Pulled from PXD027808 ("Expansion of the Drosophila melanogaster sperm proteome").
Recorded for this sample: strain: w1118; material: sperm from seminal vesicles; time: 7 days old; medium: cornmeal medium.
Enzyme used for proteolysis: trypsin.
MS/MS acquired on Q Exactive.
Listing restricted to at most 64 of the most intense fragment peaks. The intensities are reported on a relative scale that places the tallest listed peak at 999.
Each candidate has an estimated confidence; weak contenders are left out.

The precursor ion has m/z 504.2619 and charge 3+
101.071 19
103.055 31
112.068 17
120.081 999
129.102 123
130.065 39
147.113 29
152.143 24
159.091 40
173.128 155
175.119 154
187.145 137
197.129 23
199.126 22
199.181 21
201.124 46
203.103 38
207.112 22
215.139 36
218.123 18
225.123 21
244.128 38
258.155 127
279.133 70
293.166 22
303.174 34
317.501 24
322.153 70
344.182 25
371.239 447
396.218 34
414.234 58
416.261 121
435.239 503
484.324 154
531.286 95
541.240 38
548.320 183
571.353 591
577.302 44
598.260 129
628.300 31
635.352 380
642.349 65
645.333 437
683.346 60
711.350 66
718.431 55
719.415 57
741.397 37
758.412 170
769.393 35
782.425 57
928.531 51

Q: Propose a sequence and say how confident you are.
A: EWKDGLFSILM(ox)R, probability 0.99

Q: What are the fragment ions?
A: y(1) (175.119), y(2) (322.153), y(3) (435.239), y(3)^2+ (218.123), y(4) (548.320), y(5) (635.352), y(6) (782.425), y(2)-CH4SO (258.155), y(3)-CH4SO (371.239), y(4)-CH4SO (484.324), y(5)-CH4SO (571.353), b(4)-H2O (541.240), b(5)-H2O (598.260), b(6)-H2O (711.350), int(SI-CO) (173.128), int(SI) (201.124), int(KD) (244.128), int(KDGL) (414.234), Imm-F (120.081), Imm-W (159.091)